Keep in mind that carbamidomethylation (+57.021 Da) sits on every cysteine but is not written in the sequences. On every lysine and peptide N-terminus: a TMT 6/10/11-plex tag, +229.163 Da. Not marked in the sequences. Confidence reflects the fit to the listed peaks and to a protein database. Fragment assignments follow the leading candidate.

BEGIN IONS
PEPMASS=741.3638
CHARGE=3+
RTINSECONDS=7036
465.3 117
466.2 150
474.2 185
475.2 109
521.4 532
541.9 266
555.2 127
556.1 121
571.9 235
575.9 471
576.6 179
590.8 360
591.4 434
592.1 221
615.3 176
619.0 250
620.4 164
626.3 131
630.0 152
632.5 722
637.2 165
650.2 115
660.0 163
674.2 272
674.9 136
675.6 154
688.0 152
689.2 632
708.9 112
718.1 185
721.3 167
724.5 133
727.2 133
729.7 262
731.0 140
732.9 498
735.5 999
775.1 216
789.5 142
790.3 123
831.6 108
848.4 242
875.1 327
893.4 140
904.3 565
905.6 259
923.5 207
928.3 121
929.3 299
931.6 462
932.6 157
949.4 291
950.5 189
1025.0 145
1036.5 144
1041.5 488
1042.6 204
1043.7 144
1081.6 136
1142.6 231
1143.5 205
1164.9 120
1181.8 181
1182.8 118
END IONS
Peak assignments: 904.3 [y7] | 521.4 [y8(2+)] | 1041.5 [y8] | 931.6 [b14(2+)] | 591.4 [b8(2+)] | 875.1 [b13(2+)] | 949.4 [b6] | 674.2 [y5] | 848.4 [b5] | 571.9 [y9(2+)] | 1142.6 [y9] | 775.1 [b11(2+)] | 1143.5 [y9 M+1] | 1042.6 [y8 M+1] | 950.5 [b6 M+1] | 474.2 [y3] | 637.2 [y10(2+)] | 620.4 [b3] | 660.0 [b9(2+)] | 688.0 [y11(2+)] | 789.5 [y6]
Best hit: YNLDLTMTHDDAEIWR (99%)
Modified residues: only the fixed ones | Elemental formula: C95[13C]4H149N24[15N]O31S | Explained intensity: 38% | Cleavages seen: 10 of 15 | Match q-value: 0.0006 | Species: Paratrimastix pyriformis | Stretches of unproven order: Y1-L3, D4-L5, A12-E13, W15-R16

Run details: The specimen is from Paratrimastix pyriformis. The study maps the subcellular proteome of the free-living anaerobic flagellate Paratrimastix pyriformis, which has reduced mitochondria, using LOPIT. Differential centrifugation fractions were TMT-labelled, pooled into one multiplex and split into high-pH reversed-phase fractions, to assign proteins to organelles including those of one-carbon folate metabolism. Experimental condition: material: cells; tmt channels: differential centrifugation subcellular fractions (LOPIT). The digest was prepared with trypsin. Acquisition details: instrument Orbitrap Fusion, fragmentation CID. The fragment scans are low resolution (about ±0.5 m/z).